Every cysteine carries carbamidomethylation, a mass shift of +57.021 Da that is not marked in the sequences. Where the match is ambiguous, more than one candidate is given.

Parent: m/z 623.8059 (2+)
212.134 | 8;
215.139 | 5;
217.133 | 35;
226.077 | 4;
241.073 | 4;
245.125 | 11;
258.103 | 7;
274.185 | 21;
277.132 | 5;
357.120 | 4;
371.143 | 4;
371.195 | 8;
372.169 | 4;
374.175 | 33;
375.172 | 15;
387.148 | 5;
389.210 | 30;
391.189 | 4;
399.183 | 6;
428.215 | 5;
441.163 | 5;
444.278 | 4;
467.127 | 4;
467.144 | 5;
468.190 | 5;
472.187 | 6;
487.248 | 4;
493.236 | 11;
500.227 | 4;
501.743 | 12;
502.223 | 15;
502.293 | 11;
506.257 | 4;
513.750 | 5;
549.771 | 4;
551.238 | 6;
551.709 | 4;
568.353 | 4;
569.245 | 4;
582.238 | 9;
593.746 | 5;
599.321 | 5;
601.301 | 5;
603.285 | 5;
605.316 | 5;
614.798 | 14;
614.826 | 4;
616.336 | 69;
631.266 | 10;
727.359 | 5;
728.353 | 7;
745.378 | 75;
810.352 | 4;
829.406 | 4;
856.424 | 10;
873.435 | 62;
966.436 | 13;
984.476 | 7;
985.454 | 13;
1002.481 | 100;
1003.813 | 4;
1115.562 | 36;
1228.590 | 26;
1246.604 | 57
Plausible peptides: {"MIEQENLDVR": "99%"}
Mods: none; Molecular formula: C51H87N15O19S; Cleavages seen: 8 of 9; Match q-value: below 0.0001; Order not shown by the fragments: V9-R10
Fragment matches:
| m/z | ion |
|---|---|
| 274.19 | y2 +VR |
| 389.21 | y3 +D |
| 502.29 | y4 +L |
| 616.34 | y5 +N |
| 745.38 | y6 +E |
| 873.44 | y7 +Q |
| 1002.48 | y8 +E |
| 501.74 | y8 2+ |
| 1115.56 | y9 +I |
| 374.18 | b3 +MIE |
| 502.22 | b4 +Q |
| 631.27 | b5 +E |
| 371.20 | y3-H2O |
| 727.36 | y6-H2O |
| 728.35 | y6-NH3 |
| 428.22 | y7-H2O 2+ |
| 984.48 | y8-H2O |
| 985.45 | y8-NH3 |
| 549.77 | y9-NH3 2+ |
| 217.13 | a2 |
| 614.80 | parent-H2O 2+ |
| 1246.60 | parent |
| 387.15 | int(EQE) |

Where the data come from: The proteins had been digested by trypsin.